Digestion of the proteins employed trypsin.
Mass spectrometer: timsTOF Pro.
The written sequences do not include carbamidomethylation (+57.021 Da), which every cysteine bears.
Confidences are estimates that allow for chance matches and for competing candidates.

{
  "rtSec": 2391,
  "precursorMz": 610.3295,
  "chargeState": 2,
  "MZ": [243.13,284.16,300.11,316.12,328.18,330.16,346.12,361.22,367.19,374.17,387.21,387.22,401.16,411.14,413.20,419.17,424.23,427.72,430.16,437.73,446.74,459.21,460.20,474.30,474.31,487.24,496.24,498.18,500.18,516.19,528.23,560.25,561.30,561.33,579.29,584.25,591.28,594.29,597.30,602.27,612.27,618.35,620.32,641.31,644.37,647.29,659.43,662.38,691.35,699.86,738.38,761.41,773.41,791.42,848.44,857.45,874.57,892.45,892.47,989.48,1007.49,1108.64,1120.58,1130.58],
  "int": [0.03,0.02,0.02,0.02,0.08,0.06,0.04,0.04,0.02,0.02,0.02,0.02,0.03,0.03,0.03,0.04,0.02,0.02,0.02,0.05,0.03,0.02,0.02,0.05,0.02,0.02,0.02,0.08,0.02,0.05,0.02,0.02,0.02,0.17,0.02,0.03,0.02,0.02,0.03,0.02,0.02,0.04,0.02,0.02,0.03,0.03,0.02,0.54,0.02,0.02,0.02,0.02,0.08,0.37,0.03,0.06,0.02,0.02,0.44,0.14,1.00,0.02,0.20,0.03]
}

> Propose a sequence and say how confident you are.
VLDTETSLVSR
Reliability: 99%

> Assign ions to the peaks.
[(361.22, "y3"), (474.30, "y4"), (561.33, "y5"), (662.38, "y6"), (791.42, "y7"), (892.47, "y8"), (446.74, "y8²⁺"), (1007.49, "y9"), (1120.58, "y10"), (328.18, "b3"), (644.37, "y6-H2O"), (773.41, "y7-H2O"), (387.21, "y7-H2O²⁺"), (437.73, "y8-H2O²⁺"), (989.48, "y9-H2O"), (641.31, "b6-H2O"), (330.16, "LDT internal"), (387.22, "SLVS internal"), (459.21, "LDTE internal")]

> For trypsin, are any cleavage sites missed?
None were missed.

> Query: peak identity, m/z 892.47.
That's y8 at m/z 892.47, in other words the last 8 residues (TETSLVSR), charge 1+.

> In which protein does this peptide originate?
Sulfhydryl oxidase (LOC113098058, A0A6P6PCL7, Carassius auratus), residues 227 to 237 (other genes whose proteins hold it: 7).